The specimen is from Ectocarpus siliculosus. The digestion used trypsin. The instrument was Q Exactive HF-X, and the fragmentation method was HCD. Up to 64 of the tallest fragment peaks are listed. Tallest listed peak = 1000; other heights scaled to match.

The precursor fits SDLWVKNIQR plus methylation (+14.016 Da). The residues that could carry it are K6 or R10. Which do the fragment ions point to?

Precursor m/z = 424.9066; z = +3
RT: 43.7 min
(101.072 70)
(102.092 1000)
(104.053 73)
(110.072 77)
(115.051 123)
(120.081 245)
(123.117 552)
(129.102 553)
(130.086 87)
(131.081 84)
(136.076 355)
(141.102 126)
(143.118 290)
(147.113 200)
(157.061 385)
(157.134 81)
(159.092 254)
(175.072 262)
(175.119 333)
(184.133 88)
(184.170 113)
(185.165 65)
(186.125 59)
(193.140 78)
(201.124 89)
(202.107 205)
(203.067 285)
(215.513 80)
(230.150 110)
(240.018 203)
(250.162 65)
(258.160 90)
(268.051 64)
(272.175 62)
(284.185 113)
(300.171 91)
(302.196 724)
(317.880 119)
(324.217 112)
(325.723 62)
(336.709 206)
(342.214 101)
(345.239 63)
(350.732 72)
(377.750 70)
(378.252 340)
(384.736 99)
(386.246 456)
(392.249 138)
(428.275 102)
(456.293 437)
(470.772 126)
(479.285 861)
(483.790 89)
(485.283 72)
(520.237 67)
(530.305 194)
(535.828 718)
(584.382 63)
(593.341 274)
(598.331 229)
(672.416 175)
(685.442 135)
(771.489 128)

Putting the modification on K6 matches y1 at 175.119 and y4 at 530.305; putting it on R10 does not. The position is K6, as in SDLWVK[+14.0157]NIQR.

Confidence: 0.99
Ion assignments:
Q immonium	101.07
W immonium	159.09
a2	175.07
y1	175.12
b2	203.07
y5 2+	336.71
y6 2+	386.25
y7-NH3 2+	470.77
y7 2+	479.29
y4	530.31
y8 2+	535.83
y9 2+	593.34
y5	672.42
y6	771.49